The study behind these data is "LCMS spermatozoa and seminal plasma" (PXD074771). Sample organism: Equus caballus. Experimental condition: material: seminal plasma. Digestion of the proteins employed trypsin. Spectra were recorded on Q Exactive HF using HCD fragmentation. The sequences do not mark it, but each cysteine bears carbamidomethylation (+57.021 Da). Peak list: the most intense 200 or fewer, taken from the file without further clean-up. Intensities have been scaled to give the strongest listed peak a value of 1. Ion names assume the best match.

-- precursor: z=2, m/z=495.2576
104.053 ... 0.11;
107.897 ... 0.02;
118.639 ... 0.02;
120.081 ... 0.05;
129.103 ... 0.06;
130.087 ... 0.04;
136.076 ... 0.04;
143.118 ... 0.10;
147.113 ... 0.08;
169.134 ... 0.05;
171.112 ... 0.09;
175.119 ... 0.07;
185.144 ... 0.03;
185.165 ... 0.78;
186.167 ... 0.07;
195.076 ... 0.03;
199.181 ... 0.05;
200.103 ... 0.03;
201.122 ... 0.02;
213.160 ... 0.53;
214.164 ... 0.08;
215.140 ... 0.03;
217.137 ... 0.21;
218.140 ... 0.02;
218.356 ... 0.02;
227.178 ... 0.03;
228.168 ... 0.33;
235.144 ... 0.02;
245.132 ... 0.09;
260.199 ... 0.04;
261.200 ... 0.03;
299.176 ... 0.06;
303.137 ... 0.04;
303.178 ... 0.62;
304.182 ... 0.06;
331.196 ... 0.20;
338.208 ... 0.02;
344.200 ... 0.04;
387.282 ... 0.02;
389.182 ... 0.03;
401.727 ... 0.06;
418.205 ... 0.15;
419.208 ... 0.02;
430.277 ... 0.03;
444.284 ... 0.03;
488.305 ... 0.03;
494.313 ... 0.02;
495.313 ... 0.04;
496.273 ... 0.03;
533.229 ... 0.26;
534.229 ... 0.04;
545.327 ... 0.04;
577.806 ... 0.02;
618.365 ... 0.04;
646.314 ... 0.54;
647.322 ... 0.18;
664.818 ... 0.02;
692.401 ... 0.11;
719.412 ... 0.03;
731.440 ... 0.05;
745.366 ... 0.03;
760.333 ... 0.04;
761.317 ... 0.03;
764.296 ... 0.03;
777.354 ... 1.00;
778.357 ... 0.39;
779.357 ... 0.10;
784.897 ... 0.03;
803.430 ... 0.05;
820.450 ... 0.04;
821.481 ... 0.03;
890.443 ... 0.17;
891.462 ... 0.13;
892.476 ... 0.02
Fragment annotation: 175.119 y1 | 303.178 y2 | 418.205 y3 | 533.229 y4 | 646.314 y5 | 777.354 y6 | 389.182 y6^2 | 890.443 y7 | 213.160 b2 | 344.200 b3 | 760.333 y6-NH3 | 185.165 a2 | 217.137 int LM-CO | 245.132 int LM | 104.053 imm M | 186.167 a2+i | 214.164 b2+i | 218.140 int LM-CO+i | 304.182 y2+i | 419.208 y3+i | 534.229 y4+i | 647.322 y5+i | 778.357 y6+i | 779.357 y6+2i
Proposed sequence: VLMLDDQR 99%
Modified residues: none | Molecular formula: C41H72N12O14S | Matched intensity: 69% | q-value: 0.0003 | Protein: Glucosylceramidase (GBA1, F6WDY8) | Measured neutral mass: 988.501 Da | Stretches of unproven order: none